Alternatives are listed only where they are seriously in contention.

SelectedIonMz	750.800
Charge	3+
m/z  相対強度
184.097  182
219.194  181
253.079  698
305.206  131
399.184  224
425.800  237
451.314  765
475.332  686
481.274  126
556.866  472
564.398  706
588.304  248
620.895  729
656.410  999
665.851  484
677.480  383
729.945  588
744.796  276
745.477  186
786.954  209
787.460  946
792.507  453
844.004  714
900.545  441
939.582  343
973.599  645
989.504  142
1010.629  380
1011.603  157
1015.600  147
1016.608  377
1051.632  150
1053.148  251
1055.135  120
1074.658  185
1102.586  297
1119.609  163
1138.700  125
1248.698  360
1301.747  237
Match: [iTRAQ8plex]-K[iTRAQ8plex]IVYQAFDIIK[iTRAQ8plex] (99%)
Mods: an iTRAQ 8-plex tag on the N-terminus, an iTRAQ 8-plex tag on K1 and an iTRAQ 8-plex tag on K11 | Intensity explained: 62% | Cleavages seen: 9 of 10 | Source protein: Small ribosomal subunit protein uS7c (rps7, A0T0K5) | Protein positions: 41-51 | Measured neutral mass: 2249.378 Da | Order taken from the database: K1-I2
Fragment assignments: y1 +K[iTRAQ8plex] at 451.314, y2 +I at 564.398, y3 +I at 677.480, y4 +D at 792.507, y5 +F at 939.582, y6 +A at 1010.629, y8 +YQ at 1301.747, b2^2 +[iTRAQ8plex]-K[iTRAQ8plex]I at 425.800, b3^2 +V at 475.332, b4^2 +Y at 556.866, b5^2 +Q at 620.895, b6^2 +A at 656.410, b7^2 +F at 729.945, b8^2 +D at 787.460, b9^2 +I at 844.004, b10^2 +I at 900.545, precursor-H2O^3 at 744.796

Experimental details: The sample was prepared from Phaeodactylum tricornutum. Recorded for this sample: material: cells. Protease: trypsin. Mass spectrometer: LTQ Orbitrap Velos.